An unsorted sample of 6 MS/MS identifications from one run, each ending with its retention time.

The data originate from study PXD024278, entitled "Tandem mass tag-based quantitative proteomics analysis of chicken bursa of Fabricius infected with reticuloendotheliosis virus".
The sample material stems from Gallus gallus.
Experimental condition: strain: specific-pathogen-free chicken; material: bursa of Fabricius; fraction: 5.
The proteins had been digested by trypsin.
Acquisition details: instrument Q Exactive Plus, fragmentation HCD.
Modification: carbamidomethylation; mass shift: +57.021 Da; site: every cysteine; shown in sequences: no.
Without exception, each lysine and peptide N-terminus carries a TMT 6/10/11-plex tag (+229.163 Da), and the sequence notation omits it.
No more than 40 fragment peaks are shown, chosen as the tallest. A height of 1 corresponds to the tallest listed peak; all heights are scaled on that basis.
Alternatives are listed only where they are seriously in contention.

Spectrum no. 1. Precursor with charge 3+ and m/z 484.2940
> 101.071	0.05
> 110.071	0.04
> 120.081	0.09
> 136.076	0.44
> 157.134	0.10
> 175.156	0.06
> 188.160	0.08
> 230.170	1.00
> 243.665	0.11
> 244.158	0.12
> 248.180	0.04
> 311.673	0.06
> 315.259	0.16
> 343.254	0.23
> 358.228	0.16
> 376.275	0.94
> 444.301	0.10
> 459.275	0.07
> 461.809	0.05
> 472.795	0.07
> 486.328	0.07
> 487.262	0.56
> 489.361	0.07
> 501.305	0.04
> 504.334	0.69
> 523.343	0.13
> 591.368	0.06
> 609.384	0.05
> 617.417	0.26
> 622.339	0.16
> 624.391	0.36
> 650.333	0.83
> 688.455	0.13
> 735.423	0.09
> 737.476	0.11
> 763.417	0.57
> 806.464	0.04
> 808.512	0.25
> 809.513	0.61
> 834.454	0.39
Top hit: QEYLALQK (99%)
Explained peaks:
> 101.071	0.05 <Imm-Q>
> 110.071	0.04 <none>
> 120.081	0.09 <none>
> 136.076	0.44 <Imm-Y>
> 157.134	0.10 <none>
> 175.156	0.06 <none>
> 188.160	0.08 <none>
> 230.170	1.00 <intact tag>
> 243.665	0.11 <none>
> 244.158	0.12 <y2-NH3^2>
> 248.180	0.04 <none>
> 311.673	0.06 <none>
> 315.259	0.16 <none>
> 343.254	0.23 <none>
> 358.228	0.16 <b1>
> 376.275	0.94 <y1>
> 444.301	0.10 <none>
> 459.275	0.07 <a2>
> 461.809	0.05 <none>
> 472.795	0.07 <none>
> 486.328	0.07 <none>
> 487.262	0.56 <none>
> 489.361	0.07 <none>
> 501.305	0.04 <none>
> 504.334	0.69 <y2>
> 523.343	0.13 <none>
> 591.368	0.06 <none>
> 609.384	0.05 <none>
> 617.417	0.26 <y3>
> 622.339	0.16 <a3>
> 624.391	0.36 <none>
> 650.333	0.83 <b3>
> 688.455	0.13 <y4>
> 735.423	0.09 <a4>
> 737.476	0.11 <none>
> 763.417	0.57 <b4>
> 806.464	0.04 <a5>
> 808.512	0.25 <none>
> 809.513	0.61 <none>
> 834.454	0.39 <b5>
RT (min): 22.0

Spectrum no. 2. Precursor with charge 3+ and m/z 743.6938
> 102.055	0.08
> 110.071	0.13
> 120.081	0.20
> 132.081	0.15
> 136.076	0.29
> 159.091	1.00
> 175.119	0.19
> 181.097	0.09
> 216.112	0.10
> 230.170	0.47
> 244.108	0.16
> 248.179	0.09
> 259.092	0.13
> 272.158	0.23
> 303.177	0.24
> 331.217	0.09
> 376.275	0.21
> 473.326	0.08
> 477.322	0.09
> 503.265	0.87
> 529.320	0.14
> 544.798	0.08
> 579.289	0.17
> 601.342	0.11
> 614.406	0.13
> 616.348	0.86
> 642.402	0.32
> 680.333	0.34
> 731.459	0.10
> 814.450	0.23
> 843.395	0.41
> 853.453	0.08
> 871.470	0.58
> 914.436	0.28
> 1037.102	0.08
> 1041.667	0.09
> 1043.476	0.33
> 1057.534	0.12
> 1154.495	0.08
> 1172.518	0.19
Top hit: SADLPTGWEEAYTFEGAR (99%)
Explained peaks:
> 102.055	0.08 <Imm-E>
> 110.071	0.13 <none>
> 120.081	0.20 <Imm-F>
> 132.081	0.15 <none>
> 136.076	0.29 <Imm-Y>
> 159.091	1.00 <Imm-W>
> 175.119	0.19 <y1>
> 181.097	0.09 <none>
> 216.112	0.10 <internal GW-CO>
> 230.170	0.47 <intact tag>
> 244.108	0.16 <internal GW>
> 248.179	0.09 <none>
> 259.092	0.13 <internal EE>
> 272.158	0.23 <none>
> 303.177	0.24 <y3>
> 331.217	0.09 <none>
> 376.275	0.21 <none>
> 473.326	0.08 <none>
> 477.322	0.09 <none>
> 503.265	0.87 <b3>
> 529.320	0.14 <none>
> 544.798	0.08 <none>
> 579.289	0.17 <y5>
> 601.342	0.11 <none>
> 614.406	0.13 <none>
> 616.348	0.86 <b4>
> 642.402	0.32 <none>
> 680.333	0.34 <y6>
> 731.459	0.10 <none>
> 814.450	0.23 <b6>
> 843.395	0.41 <y7>
> 853.453	0.08 <b7-H2O>
> 871.470	0.58 <b7>
> 914.436	0.28 <y8>
> 1037.102	0.08 <none>
> 1041.667	0.09 <none>
> 1043.476	0.33 <y9>
> 1057.534	0.12 <b8>
> 1154.495	0.08 <y10-H2O>
> 1172.518	0.19 <y10>
RT (min): 28.4

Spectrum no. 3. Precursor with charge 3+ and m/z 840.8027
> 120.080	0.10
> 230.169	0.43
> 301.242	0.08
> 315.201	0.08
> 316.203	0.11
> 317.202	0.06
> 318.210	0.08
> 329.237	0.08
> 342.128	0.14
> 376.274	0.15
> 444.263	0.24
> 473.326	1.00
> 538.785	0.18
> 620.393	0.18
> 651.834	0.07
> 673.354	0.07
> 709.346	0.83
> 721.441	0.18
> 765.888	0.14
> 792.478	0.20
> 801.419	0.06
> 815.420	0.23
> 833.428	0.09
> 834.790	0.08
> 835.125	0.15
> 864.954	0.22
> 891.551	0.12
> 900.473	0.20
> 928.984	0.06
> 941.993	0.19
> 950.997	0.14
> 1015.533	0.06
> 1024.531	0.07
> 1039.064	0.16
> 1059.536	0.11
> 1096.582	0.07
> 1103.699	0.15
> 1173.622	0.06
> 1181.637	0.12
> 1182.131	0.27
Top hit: VDNFQSRPEDIVVATFPK (99%)
Explained peaks:
> 120.080	0.10 <Imm-F>
> 230.169	0.43 <intact tag>
> 301.242	0.08 <a1>
> 315.201	0.08 <none>
> 316.203	0.11 <none>
> 317.202	0.06 <none>
> 318.210	0.08 <none>
> 329.237	0.08 <b1>
> 342.128	0.14 <internal PED>
> 376.274	0.15 <y1>
> 444.263	0.24 <b2>
> 473.326	1.00 <y2>
> 538.785	0.18 <b7^2>
> 620.393	0.18 <y3>
> 651.834	0.07 <b9^2>
> 673.354	0.07 <none>
> 709.346	0.83 <b10^2>
> 721.441	0.18 <y4>
> 765.888	0.14 <b11^2>
> 792.478	0.20 <y5>
> 801.419	0.06 <none>
> 815.420	0.23 <b12^2>
> 833.428	0.09 <b5>
> 834.790	0.08 <parent-H2O^3>
> 835.125	0.15 <parent-NH3^3>
> 864.954	0.22 <b13^2>
> 891.551	0.12 <y6>
> 900.473	0.20 <b14^2>
> 928.984	0.06 <none>
> 941.993	0.19 <b15-H2O^2>
> 950.997	0.14 <b15^2>
> 1015.533	0.06 <b16-H2O^2>
> 1024.531	0.07 <b16^2>
> 1039.064	0.16 <y16^2>
> 1059.536	0.11 <b7-NH3>
> 1096.582	0.07 <y17^2>
> 1103.699	0.15 <y8>
> 1173.622	0.06 <b8>
> 1181.637	0.12 <none>
> 1182.131	0.27 <none>
RT (min): 28.1

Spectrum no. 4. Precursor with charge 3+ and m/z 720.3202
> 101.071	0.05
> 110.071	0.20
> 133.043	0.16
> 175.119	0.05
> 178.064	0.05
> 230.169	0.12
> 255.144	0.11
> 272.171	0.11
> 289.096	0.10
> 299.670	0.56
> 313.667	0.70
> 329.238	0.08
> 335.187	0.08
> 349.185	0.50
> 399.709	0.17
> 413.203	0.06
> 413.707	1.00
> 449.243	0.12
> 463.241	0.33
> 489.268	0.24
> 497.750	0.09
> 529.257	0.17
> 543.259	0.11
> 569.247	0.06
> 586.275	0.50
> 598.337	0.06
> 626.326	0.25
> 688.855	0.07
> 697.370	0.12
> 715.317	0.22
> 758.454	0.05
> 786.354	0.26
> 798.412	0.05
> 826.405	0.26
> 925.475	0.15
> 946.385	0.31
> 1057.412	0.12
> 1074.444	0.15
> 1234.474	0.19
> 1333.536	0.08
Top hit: VCHAEVCQCAEGPCPR (99%)
Explained peaks:
> 101.071	0.05 <Imm-Q>
> 110.071	0.20 <Imm-H>
> 133.043	0.16 <Imm-C(cam)>
> 175.119	0.05 <y1>
> 178.064	0.05 <none>
> 230.169	0.12 <intact tag>
> 255.144	0.11 <y2-NH3>
> 272.171	0.11 <y2>
> 289.096	0.10 <internal CQ>
> 299.670	0.56 <none>
> 313.667	0.70 <b3^2>
> 329.238	0.08 <b1>
> 335.187	0.08 <none>
> 349.185	0.50 <b4^2>
> 399.709	0.17 <none>
> 413.203	0.06 <none>
> 413.707	1.00 <b5^2>
> 449.243	0.12 <none>
> 463.241	0.33 <b6^2>
> 489.268	0.24 <b2>
> 497.750	0.09 <none>
> 529.257	0.17 <y4>
> 543.259	0.11 <b7^2>
> 569.247	0.06 <y5-NH3>
> 586.275	0.50 <y5>
> 598.337	0.06 <a3>
> 626.326	0.25 <b3>
> 688.855	0.07 <none>
> 697.370	0.12 <b4>
> 715.317	0.22 <y6>
> 758.454	0.05 <none>
> 786.354	0.26 <y7>
> 798.412	0.05 <a5>
> 826.405	0.26 <b5>
> 925.475	0.15 <b6>
> 946.385	0.31 <y8>
> 1057.412	0.12 <y9-NH3>
> 1074.444	0.15 <y9>
> 1234.474	0.19 <y10>
> 1333.536	0.08 <y11>
RT (min): 11.1

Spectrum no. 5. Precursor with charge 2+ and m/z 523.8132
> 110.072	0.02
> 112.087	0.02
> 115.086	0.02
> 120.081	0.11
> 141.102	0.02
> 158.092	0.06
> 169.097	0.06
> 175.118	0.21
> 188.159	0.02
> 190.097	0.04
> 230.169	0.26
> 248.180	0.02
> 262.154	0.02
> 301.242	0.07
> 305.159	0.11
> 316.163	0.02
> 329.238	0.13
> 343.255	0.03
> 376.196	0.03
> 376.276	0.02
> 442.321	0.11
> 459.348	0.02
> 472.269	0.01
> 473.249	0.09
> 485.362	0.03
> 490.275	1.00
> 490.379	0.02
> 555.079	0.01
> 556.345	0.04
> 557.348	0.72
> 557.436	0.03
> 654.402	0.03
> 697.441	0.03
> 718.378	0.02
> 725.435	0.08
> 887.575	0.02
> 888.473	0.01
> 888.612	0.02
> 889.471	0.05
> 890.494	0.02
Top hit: VLDPAFR (99%)
Explained peaks:
> 110.072	0.02 <none>
> 112.087	0.02 <Imm-R-NH3>
> 115.086	0.02 <none>
> 120.081	0.11 <Imm-F>
> 141.102	0.02 <internal PA-CO>
> 158.092	0.06 <y1-NH3>
> 169.097	0.06 <internal PA>
> 175.118	0.21 <y1>
> 188.159	0.02 <none>
> 190.097	0.04 <none>
> 230.169	0.26 <intact tag>
> 248.180	0.02 <none>
> 262.154	0.02 <none>
> 301.242	0.07 <a1>
> 305.159	0.11 <y2-NH3>
> 316.163	0.02 <internal PAF>
> 329.238	0.13 <b1>
> 343.255	0.03 <none>
> 376.196	0.03 <y3-NH3>
> 376.276	0.02 <none>
> 442.321	0.11 <b2>
> 459.348	0.02 <none>
> 472.269	0.01 <y4-H2O>
> 473.249	0.09 <y4-NH3>
> 485.362	0.03 <none>
> 490.275	1.00 <y4>
> 490.379	0.02 <none>
> 555.079	0.01 <none>
> 556.345	0.04 <none>
> 557.348	0.72 <b3>
> 557.436	0.03 <none>
> 654.402	0.03 <b4>
> 697.441	0.03 <a5>
> 718.378	0.02 <none>
> 725.435	0.08 <b5>
> 887.575	0.02 <none>
> 888.473	0.01 <none>
> 888.612	0.02 <none>
> 889.471	0.05 <none>
> 890.494	0.02 <none>
RT (min): 22.3

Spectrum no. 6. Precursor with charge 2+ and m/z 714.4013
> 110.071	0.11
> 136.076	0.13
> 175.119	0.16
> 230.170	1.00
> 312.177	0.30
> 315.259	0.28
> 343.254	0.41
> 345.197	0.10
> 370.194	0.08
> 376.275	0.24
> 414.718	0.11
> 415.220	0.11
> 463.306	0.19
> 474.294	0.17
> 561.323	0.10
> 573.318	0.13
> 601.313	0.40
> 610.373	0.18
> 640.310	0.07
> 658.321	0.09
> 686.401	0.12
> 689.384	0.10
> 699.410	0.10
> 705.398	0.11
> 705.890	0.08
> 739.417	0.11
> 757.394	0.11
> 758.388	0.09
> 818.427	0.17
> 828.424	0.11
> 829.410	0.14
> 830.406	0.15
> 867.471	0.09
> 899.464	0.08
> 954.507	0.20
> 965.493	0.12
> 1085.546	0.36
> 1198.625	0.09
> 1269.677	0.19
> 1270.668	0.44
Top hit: IMSQEFSK (99%)
Explained peaks:
> 110.071	0.11 <none>
> 136.076	0.13 <none>
> 175.119	0.16 <none>
> 230.170	1.00 <intact tag>
> 312.177	0.30 <none>
> 315.259	0.28 <a1>
> 343.254	0.41 <b1>
> 345.197	0.10 <none>
> 370.194	0.08 <none>
> 376.275	0.24 <y1>
> 414.718	0.11 <none>
> 415.220	0.11 <none>
> 463.306	0.19 <y2>
> 474.294	0.17 <b2>
> 561.323	0.10 <b3>
> 573.318	0.13 <none>
> 601.313	0.40 <none>
> 610.373	0.18 <y3>
> 640.310	0.07 <none>
> 658.321	0.09 <none>
> 686.401	0.12 <none>
> 689.384	0.10 <b4>
> 699.410	0.10 <none>
> 705.398	0.11 <parent-H2O^2>
> 705.890	0.08 <parent-NH3^2>
> 739.417	0.11 <y4>
> 757.394	0.11 <none>
> 758.388	0.09 <none>
> 818.427	0.17 <b5>
> 828.424	0.11 <none>
> 829.410	0.14 <none>
> 830.406	0.15 <none>
> 867.471	0.09 <y5>
> 899.464	0.08 <none>
> 954.507	0.20 <y6>
> 965.493	0.12 <b6>
> 1085.546	0.36 <y7>
> 1198.625	0.09 <none>
> 1269.677	0.19 <none>
> 1270.668	0.44 <none>
Likely co-fragmented peptide: DEPSVAAM[+15.9949]VYPFTGDHR, 3+, precursor 713.01. Ions: 175.119 = y1; 312.177 = y2; 658.321 = b4; 757.394 = b5; 828.424 = b6; 899.464 = b7
RT (min): 22.2